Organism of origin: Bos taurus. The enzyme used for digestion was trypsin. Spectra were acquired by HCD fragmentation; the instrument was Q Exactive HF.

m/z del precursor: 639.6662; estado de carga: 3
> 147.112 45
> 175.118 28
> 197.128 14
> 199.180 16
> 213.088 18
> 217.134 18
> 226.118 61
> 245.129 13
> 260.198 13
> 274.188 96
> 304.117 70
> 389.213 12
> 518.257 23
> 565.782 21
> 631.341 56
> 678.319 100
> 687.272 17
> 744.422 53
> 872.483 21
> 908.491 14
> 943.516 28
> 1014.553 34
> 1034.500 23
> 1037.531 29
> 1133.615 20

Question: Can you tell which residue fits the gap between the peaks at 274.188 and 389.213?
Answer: The gap is 115.025, which matches aspartate (D), residue mass 115.027.

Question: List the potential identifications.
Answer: YRETQPQAAQLLEDVR - confident

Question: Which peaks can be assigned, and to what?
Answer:
y1 175.12
int QP 226.12
y2 274.19
y3 389.21
y4 518.26
y5 631.34
b5 678.32
y6 744.42
y7 872.48
y8 943.52
y9 1014.55

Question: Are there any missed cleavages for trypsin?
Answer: 1, located after R2.

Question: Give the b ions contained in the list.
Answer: b5.